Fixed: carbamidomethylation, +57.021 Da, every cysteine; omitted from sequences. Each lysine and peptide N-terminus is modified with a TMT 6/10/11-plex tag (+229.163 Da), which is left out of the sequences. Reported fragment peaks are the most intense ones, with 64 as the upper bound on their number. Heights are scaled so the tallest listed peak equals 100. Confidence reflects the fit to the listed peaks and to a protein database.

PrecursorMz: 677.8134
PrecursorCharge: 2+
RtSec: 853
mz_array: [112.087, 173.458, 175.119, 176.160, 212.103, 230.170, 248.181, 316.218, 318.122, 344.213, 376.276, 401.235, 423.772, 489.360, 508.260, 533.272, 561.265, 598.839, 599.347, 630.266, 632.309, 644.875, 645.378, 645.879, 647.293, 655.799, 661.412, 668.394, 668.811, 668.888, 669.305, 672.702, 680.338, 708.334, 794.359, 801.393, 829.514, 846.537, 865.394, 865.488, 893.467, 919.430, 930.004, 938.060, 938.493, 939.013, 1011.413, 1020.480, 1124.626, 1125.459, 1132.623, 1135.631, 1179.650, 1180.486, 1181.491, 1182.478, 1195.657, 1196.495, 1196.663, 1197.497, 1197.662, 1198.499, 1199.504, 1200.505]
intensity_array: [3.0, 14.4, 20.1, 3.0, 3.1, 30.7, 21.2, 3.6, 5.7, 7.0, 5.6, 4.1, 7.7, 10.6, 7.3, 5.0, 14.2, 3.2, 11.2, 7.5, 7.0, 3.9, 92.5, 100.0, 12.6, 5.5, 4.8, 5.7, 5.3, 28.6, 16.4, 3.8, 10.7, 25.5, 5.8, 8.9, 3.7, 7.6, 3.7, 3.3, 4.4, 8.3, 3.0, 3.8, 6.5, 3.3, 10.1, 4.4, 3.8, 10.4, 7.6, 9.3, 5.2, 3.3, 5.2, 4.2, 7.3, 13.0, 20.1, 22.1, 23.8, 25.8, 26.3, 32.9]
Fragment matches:
230.17: tag ion
708.33: b(4)
175.12: y(1)
669.31: parent-17(2+)
561.27: b(3)
647.29: y(5)
680.34: a(4)
1011.41: y(8)
919.43: b(6)
630.27: y(5)-17
344.21: b(1)
794.36: y(6)
318.12: y(2)-17
668.81: parent-18(2+)
533.27: a(3)
1020.48: b(7)
401.24: b(2)
316.22: a(1)
112.09: imm. R-17
Proposed peptide: NGCFPNTCR (confident, 99%)
Modifications: only the fixed ones
Matched intensity: 25%
Backbone bonds with an ion: 7 of 8
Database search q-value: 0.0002
From protein: Serine/threonine-protein phosphatase with EF-hands 1 (PPEF1, O14829)
Residues: 368-376
Protein's organism: Homo sapiens
Measured neutral mass: 1353.612 Da
Order not shown by the fragments: P5-N6

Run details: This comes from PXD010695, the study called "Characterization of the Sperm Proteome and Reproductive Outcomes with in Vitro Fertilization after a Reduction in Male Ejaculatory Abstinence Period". Sample from Homo sapiens. Recorded for this sample: material: sperm from semen; clinical group: normal. Digested with trypsin. Acquisition details: instrument Orbitrap Fusion, fragmentation HCD.